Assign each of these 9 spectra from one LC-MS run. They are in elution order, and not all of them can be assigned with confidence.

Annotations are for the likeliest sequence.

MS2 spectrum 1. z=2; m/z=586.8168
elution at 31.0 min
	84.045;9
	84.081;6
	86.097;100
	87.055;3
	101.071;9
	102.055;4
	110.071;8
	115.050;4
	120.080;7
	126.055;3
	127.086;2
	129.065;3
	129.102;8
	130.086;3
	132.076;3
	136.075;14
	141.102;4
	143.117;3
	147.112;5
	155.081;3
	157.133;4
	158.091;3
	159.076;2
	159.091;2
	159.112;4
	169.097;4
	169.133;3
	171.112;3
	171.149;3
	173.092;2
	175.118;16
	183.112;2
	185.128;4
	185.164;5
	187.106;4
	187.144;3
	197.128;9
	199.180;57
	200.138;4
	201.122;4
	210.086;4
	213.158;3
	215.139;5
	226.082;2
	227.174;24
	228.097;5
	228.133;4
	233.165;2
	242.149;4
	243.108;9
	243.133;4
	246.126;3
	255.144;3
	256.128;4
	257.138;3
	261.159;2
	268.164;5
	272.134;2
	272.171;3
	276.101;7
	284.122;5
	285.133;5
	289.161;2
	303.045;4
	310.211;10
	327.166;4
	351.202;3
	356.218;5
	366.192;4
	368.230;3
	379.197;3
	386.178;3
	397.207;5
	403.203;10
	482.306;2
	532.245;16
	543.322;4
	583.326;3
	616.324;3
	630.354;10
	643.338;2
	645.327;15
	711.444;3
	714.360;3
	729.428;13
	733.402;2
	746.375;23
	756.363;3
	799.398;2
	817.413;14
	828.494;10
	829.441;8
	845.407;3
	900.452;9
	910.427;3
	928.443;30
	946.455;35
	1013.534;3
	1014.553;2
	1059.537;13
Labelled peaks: 84.045 (Imm-E-H2O) | 86.097 (Imm-L/I) | 87.055 (Imm-N) | 102.055 (Imm-E) | 155.081 (int(AT-H2O)) | 158.091 (y1-NH3+) | 173.092 (int(AT)) | 175.118 (y1+) | 187.144 (int(TI-CO)) | 197.128 (int(TI-H2O)) | 199.180 (a2+) | 215.139 (int(TI)) | 227.174 (b2+) | 243.133 (int(LT[Formyl])) | 272.134 (y2-NH3+) | 289.161 (y2+) | 356.218 (b3+) | 386.178 (y3-NH3+) | 403.203 (y3+) | 532.245 (y4+) | 645.327 (y5+) | 746.375 (y6+) | 799.398 (y7-H2O+) | 817.413 (y7+) | 928.443 (y8-H2O+) | 946.455 (y8+) | 1059.537 (y9+)
Assignment: ILT[Formyl]ATIENNR
Confidence: 90%

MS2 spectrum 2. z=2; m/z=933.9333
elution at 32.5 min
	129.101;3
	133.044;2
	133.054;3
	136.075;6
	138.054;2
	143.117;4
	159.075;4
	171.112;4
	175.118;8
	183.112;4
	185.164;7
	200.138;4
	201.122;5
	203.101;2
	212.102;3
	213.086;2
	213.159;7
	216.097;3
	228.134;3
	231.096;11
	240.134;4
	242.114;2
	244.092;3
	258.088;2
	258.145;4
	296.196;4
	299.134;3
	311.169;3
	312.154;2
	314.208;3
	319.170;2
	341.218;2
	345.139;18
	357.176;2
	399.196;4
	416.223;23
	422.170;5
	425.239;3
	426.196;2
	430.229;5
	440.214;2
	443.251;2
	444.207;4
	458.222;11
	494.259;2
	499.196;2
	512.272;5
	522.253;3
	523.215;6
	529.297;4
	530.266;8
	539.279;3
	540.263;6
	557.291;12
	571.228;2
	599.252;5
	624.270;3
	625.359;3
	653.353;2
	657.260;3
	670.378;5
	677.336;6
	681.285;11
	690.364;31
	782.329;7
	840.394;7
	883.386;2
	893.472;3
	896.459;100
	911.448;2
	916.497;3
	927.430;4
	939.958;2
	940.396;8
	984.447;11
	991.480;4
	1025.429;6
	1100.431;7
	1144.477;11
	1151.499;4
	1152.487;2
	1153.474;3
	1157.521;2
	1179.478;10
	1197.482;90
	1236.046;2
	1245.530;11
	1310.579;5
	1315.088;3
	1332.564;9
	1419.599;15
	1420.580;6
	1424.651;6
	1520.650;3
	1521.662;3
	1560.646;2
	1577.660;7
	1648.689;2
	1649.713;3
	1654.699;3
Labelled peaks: 129.101 (y1-H2O+) | 133.044 (Imm-C(cam)) | 185.164 (a2+) | 213.159 (b2+) | 296.196 (b3-H2O+) | 314.208 (b3+) | 345.139 (int(TEN)) | 357.176 (int(ENI)) | 422.170 (y3+) | 425.239 (b4-H2O+) | 443.251 (b4+) | 444.207 (int(VTEN)) | 458.222 (int(TENI)) | 523.215 (y4+) | 529.297 (a5+) | 539.279 (b5-H2O+) | 540.263 (b5-NH3+) | 557.291 (b5+) | 599.252 (y11++) | 624.270 (y5+) | 653.353 (b6-NH3+) | 670.378 (b6+) | 681.285 (y6+) | 782.329 (y7+) | 883.386 (y8+) | 940.396 (y9+) | 1100.431 (y10+) | 1179.478 (y11-H2O+) | 1197.482 (y11+) | 1310.579 (y12+) | 1654.699 (y15+)
Assignment: IVTENIPC[Carbamidomethyl]GTTGTTC[Carbamidomethyl]S[Formyl]K
Confidence: 90%

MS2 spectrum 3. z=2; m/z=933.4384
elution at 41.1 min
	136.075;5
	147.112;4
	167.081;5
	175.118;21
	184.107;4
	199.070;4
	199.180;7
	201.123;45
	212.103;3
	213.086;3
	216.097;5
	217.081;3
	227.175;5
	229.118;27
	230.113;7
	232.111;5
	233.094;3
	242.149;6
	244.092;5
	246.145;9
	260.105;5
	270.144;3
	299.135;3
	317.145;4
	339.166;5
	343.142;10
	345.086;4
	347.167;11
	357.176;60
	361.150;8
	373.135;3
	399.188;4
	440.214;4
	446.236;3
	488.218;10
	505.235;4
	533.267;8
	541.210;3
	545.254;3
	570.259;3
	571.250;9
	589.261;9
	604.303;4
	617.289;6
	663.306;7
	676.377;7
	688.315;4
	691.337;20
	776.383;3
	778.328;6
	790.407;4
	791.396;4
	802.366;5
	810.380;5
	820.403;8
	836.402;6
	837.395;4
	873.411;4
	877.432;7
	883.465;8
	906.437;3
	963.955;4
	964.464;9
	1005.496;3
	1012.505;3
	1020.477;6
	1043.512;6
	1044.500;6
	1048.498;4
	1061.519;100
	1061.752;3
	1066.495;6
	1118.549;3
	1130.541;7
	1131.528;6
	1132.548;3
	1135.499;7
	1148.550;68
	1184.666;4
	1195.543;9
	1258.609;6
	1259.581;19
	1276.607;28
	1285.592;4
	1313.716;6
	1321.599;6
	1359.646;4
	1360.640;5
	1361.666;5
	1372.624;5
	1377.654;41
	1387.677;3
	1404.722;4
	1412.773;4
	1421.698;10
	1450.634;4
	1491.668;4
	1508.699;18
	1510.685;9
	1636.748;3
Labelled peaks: 175.118 (y1+) | 212.103 (b2-H2O+) | 213.086 (b2-NH3+) | 230.113 (b2+) | 299.135 (b3-H2O+) | 317.145 (b3+) | 399.188 (b4-NH3+) | 545.254 (b5+) | 617.289 (y5+) | 688.315 (y6+) | 802.366 (y7+) | 873.411 (y8+) | 1020.477 (y9+) | 1135.499 (y10+) | 1321.599 (y12+) | 1450.634 (y13+) | 1636.748 (y15+)
Assignment: QTSVESVDFANAPEESR
Confidence: 90%

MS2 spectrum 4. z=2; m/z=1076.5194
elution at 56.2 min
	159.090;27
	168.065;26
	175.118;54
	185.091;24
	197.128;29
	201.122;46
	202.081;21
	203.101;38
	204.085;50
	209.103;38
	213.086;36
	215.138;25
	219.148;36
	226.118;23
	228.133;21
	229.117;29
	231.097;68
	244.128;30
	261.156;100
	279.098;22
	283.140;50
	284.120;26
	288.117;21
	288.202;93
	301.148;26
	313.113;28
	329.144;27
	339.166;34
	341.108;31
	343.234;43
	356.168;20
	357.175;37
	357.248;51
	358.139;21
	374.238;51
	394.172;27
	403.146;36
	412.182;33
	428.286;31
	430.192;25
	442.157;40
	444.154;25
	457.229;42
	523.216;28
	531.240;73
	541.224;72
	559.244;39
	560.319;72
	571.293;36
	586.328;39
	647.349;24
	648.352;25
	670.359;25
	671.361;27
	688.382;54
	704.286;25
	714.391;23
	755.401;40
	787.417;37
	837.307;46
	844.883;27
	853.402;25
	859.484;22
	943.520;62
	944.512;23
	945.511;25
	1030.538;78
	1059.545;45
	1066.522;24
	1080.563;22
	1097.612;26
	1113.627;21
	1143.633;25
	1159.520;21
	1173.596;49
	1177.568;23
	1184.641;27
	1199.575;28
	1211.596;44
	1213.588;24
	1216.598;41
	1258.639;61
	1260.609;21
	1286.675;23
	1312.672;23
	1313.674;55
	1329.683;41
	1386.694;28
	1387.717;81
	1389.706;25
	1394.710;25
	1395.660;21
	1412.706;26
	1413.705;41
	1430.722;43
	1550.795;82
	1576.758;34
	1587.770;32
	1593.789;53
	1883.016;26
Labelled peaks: 159.090 (Imm-W) | 203.101 (a2+) | 213.086 (b2-H2O+) | 231.097 (b2+) | 244.128 (y2-NH3+) | 261.156 (y2+) | 288.117 (b3+) | 329.144 (int(GDGV)) | 374.238 (y3+) | 403.146 (b4+) | 442.157 (b5-H2O+) | 531.240 (a6+) | 541.224 (b6-H2O+) | 559.244 (b6+) | 560.319 (y4+) | 671.361 (y5-NH3+) | 688.382 (y5+) | 704.286 (b7-H2O+) | 859.484 (y6+) | 1199.575 (y9-NH3+) | 1216.598 (y9+) | 1312.672 (y10-NH3+) | 1329.683 (y10+) | 1412.706 (y11-H2O+) | 1413.705 (y11-NH3+) | 1430.722 (y11+) | 1576.758 (y12-NH3+) | 1593.789 (y12+)
Assignment: TEGDGVYTLNNEK[Carbamyl]QWINK
Confidence: 90%

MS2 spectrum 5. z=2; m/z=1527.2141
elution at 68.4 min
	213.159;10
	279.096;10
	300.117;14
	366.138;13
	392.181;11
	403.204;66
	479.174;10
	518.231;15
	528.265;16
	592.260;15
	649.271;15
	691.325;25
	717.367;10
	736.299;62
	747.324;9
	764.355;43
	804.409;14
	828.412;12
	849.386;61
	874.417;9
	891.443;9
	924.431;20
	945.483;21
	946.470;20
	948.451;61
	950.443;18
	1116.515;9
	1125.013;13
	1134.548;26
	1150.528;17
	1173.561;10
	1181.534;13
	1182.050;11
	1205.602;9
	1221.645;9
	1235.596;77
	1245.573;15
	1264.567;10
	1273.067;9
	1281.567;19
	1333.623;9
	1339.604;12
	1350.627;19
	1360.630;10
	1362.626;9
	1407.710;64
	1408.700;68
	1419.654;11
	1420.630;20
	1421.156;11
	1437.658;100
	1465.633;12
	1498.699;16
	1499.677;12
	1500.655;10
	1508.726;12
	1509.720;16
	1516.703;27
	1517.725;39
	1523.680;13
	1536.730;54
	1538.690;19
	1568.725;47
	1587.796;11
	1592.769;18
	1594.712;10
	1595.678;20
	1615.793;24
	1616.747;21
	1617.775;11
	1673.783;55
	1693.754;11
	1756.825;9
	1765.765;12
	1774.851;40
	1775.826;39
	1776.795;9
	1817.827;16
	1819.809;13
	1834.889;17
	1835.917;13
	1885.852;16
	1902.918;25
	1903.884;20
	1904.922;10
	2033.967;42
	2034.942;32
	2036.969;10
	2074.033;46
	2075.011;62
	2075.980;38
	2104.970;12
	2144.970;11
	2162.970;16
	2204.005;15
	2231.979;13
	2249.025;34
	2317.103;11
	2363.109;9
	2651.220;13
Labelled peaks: 213.159 (b2+) | 279.096 (int(YD)) | 392.181 (int(LYD)) | 403.204 (y3+) | 479.174 (int(YDAE)) | 518.231 (y4+) | 649.271 (y5+) | 691.325 (b6+) | 736.299 (y6+) | 804.409 (b7+) | 849.386 (y7+) | 891.443 (b8+) | 948.451 (y8+) | 1116.515 (y20-NH3++) | 1125.013 (y20++) | 1134.548 (y10+) | 1150.528 (b10+) | 1235.596 (y11+) | 1273.067 (y23-NH3++) | 1350.627 (y12+) | 1362.626 (b12-NH3+) | 1419.654 (y13-H2O+) | 1420.630 (y25++) | 1437.658 (y13+) | 1498.699 (b13-H2O+) | 1499.677 (b13-NH3+) | 1516.703 (b13+) | 1517.725 (parent-H2O++) | 1536.730 (y14+) | 1615.793 (b14+) | 1673.783 (y15+) | 1756.825 (y16-H2O+) | 1774.851 (y16+) | 1817.827 (b16+) | 1885.852 (y17-NH3+) | 2104.970 (b19+) | 2144.970 (y19-NH3+) | 2231.979 (y20-NH3+) | 2249.025 (y20+) | 2317.103 (b21+)
Assignment: VLYDAELSQMQTHVSDTSVVLSMDNNR picked at isotope +1
Confidence: 70%
Close rivals: VLYDAELSQMQ[Deamidated]THVSDTSVVLSMDNNR (confidence 15%)

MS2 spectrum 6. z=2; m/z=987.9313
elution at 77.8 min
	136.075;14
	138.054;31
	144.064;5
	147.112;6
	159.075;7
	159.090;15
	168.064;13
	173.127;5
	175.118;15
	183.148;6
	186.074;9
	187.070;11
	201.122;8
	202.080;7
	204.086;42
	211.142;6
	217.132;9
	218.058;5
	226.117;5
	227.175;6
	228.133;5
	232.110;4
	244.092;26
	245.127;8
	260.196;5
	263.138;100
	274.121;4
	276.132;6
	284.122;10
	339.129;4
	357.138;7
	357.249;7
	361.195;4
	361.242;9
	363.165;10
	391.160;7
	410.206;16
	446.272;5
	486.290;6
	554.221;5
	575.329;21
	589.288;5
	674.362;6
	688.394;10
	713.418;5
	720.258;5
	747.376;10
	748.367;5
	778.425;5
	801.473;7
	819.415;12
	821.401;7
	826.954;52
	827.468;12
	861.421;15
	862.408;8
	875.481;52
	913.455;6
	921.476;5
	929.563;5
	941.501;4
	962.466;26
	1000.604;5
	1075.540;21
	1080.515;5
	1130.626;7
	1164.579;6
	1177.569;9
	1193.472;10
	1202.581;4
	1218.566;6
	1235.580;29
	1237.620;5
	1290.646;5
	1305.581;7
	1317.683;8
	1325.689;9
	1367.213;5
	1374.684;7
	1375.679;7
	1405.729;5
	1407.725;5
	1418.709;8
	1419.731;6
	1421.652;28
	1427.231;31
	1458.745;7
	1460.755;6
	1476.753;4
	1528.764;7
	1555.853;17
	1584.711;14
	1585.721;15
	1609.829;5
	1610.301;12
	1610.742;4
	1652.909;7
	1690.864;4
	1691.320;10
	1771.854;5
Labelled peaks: 159.075 (a2+) | 187.070 (b2+) | 245.127 (y2-H2O+) | 263.138 (y2+) | 357.138 (b4-H2O+) | 410.206 (y3+) | 1193.472 (b13+)
Assignment: ADSTVM[Oxidation]GGNSAGELC[Carbamidomethyl]VFPF
Confidence: 60%
Close rivals: none of these (confidence 40%)

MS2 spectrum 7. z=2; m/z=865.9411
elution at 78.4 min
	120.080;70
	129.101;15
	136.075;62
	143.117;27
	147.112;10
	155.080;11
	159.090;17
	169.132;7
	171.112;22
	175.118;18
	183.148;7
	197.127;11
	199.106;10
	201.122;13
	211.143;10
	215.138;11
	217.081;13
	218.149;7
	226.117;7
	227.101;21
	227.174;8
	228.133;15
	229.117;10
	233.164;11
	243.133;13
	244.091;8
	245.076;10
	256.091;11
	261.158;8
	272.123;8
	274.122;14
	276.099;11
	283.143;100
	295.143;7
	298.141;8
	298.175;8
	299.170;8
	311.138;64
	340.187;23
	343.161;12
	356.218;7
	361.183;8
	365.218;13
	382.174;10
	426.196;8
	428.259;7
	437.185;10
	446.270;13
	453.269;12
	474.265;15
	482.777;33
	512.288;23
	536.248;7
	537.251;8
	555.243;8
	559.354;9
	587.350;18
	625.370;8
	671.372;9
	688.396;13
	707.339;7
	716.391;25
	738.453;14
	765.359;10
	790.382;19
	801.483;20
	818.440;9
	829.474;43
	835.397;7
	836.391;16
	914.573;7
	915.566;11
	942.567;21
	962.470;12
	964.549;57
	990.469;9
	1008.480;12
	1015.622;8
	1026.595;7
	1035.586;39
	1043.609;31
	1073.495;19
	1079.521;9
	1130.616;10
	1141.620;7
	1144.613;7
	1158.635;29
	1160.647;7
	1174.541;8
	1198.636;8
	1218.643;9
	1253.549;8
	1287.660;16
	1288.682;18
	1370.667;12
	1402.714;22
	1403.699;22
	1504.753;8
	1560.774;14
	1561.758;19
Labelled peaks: 143.117 (a2+) | 171.112 (b2+) | 175.118 (y1+) | 228.133 (b3+) | 356.218 (int(LIE)) | 361.183 (y3+) | 426.196 (b5-H2O+) | 474.265 (y4+) | 555.243 (b6-H2O+) | 587.350 (y5+) | 716.391 (y6+) | 829.474 (y7+) | 942.567 (y8+) | 1043.609 (y9+) | 1141.620 (y10-NH3+) | 1158.635 (y10+) | 1402.714 (y12+) | 1560.774 (y14+)
Assignment: GLGTDEDTLIEILAS[Formyl]R
Confidence: 85%
Close rivals: none of these (confidence 15%)

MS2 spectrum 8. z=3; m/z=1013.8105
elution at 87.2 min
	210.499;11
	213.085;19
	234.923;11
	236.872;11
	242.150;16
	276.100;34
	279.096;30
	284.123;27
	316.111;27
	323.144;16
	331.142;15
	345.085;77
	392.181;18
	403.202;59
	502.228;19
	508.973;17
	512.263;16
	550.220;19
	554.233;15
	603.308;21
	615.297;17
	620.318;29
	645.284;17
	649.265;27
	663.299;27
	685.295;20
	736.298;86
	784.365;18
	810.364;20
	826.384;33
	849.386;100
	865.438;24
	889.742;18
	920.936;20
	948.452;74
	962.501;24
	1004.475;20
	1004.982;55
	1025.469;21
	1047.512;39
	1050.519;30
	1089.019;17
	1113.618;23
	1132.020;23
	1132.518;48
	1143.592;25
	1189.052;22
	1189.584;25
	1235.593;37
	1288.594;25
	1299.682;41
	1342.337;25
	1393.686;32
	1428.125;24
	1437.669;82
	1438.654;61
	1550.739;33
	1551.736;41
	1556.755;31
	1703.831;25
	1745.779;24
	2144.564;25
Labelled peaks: 316.111 (int(DAE)) | 392.181 (int(LYD)) | 403.202 (y3+) | 645.284 (b6-H2O+) | 649.265 (y5+) | 663.299 (b6+) | 736.298 (y6+) | 849.386 (y7+) | 948.452 (y8+) | 1047.512 (y9+) | 1132.020 (y20++) | 1132.518 (y20++ isotope) | 1235.593 (y11+) | 1288.594 (y23++) | 1437.669 (y13+) | 1550.739 (y14+) | 1551.736 (y14+ isotope)
Assignment: ALYDAELSQMQTHISDTSVVLSMDNNR picked at isotope +1
Confidence: 75%
Close rivals: ALYDAELSQMQ[Deamidated]THISDTSVVLSMDNNR (confidence 5%); ALYDAELSQ[Deamidated]MQTHISDTSVVLSMDNNR (confidence 5%)

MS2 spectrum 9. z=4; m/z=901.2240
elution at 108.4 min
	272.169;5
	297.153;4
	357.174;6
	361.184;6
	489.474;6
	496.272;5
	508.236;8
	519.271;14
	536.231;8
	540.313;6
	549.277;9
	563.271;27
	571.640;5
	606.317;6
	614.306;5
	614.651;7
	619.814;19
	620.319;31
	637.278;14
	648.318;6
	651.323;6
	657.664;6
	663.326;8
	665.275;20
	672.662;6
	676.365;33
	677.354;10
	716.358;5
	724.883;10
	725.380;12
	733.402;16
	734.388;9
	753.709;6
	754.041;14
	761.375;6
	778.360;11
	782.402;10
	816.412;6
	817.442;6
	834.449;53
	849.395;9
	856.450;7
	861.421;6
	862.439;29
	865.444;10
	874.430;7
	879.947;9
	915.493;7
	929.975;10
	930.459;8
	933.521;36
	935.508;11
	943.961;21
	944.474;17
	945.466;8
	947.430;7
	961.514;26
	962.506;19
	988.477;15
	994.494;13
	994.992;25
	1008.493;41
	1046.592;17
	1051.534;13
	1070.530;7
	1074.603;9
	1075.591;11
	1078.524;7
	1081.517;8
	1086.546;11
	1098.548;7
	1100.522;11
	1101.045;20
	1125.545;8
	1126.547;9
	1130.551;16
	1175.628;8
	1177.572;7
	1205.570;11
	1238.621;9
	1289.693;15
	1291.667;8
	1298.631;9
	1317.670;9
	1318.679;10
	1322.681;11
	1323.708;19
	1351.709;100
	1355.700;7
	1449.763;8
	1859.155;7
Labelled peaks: 357.174 (int(LNE)) | 519.271 (y4+) | 536.231 (int(PPPS[Formyl]E)) | 563.271 (b10++) | 619.814 (b11++) | 620.319 (y5+) | 663.326 (b6+) | 665.275 (int(PPPS[Formyl]EE)) | 672.662 (b18+++) | 676.365 (b12++) | 724.883 (b13++) | 725.380 (b13++ isotope) | 733.402 (y6+) | 834.449 (y7+) | 915.493 (y8-H2O+) | 933.521 (y8+) | 943.961 (b17++) | 988.477 (b9+) | 1008.493 (b18++) | 1046.592 (y9+) | 1125.545 (b10+) | 1126.547 (b10+ isotope) | 1175.628 (y10+) | 1238.621 (b11+) | 1289.693 (y11+) | 1323.708 (a12+) | 1351.709 (b12+)
Assignment: SGNTFRPEVHLLPPPS[Formyl]EELALNELVTLTC[Carbamidomethyl]LAR
Confidence: 55%
Close rivals: none of these (confidence 45%)

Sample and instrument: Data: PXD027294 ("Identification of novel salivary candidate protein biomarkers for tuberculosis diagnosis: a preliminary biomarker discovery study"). Species sampled: Homo sapiens. Salivary proteins methanol/chloroform precipitated, FASP trypsin digestion, C18 desalting; nanoLC C18 (60 min 6-40% acetonitrile gradient) on Q Exactive Orbitrap, top-10 data-dependent acquisition, positive mode. Conditions of this sample: material: saliva. Cleavage enzyme: trypsin. Data were collected with HCD fragmentation on Q Exactive.